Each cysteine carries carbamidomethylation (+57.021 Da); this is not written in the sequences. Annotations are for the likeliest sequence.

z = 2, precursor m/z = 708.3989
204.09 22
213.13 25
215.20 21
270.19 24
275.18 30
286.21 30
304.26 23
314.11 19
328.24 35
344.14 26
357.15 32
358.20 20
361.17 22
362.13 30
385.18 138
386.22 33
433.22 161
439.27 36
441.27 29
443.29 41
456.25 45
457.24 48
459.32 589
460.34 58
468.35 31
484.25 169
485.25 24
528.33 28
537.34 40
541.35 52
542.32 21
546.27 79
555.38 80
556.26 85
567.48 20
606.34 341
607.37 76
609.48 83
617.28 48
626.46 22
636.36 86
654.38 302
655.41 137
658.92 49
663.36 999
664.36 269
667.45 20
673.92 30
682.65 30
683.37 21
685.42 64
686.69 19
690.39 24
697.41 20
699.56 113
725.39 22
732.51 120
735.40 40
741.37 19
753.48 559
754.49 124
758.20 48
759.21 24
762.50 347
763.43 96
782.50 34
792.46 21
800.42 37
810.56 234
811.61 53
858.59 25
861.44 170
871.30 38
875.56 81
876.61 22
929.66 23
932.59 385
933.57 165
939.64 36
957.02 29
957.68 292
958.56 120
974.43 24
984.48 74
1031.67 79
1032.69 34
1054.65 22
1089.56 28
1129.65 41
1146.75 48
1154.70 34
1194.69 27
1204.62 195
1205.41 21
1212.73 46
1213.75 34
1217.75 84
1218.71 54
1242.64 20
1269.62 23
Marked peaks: y7+ = 663.36 | y5+ = 459.32 | b8+ = 753.48 | y10+ = 932.59 | y8+ = 762.50 | y6+ = 606.34 | b7+ = 654.38 | b10+ = 957.68 | y7+ 13C = 664.36 | b9+ = 810.56 | b5+ = 484.25 | y10+ 13C = 933.57 | b4+ = 385.18 | b7+ 13C = 655.41 | b8+ 13C = 754.49 | b10+ 13C = 958.56 | precursor-H2O++ = 699.56 | y8+ 13C = 763.43 | b7-H2O+ = 636.36 | y13+ = 1217.75 | y13++ = 609.48 | y9+ = 875.56 | y11+ = 1031.67 | y6+ 13C = 607.37 | y5+ 13C = 460.34 | y13+ 13C = 1218.71 | b9+ 13C = 811.61 | b6+ = 541.35 | y14++ = 658.92 | y12+ = 1146.75 | b13+ = 1212.73 | a5+ = 456.25 | y12-NH3+ = 1129.65 | b8-H2O+ = 735.40 | b10-H2O+ = 939.64 | a9+ = 782.50 | b13+ 13C = 1213.75 | y11+ 13C = 1032.69 | b4+ 13C = 386.22 | y3+ = 275.18 | y5-H2O+ = 441.27 | b13-H2O+ = 1194.69 | y9-NH3+ = 858.59 | b5+ 13C = 485.25 | b3+ = 270.19 | b11+ = 1054.65 | a7+ = 626.46 | y9+ 13C = 876.61 | y2+ = 204.09 | b6+ 13C = 542.32 | b9-H2O+ = 792.46
Best candidate: VVADVGLVGFPSAGK
ID confidence: very high, 99%
Modified residues: none
Elemental formula: C65H106N16O19
Theoretical neutral mass: 1414.7820 Da
Mass error: +0.9 ppm
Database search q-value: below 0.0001
Neutral mass: 1414.783 Da
Residues whose order the peaks leave open: G14-K15

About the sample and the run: The sample was taken from Cutibacterium granulosum DSM 20700. Proteolysis was carried out with trypsin. Run on Orbitrap Fusion Lumos, fragmented with CID. Low-resolution MS/MS; allow 0.5 m/z on fragment masses.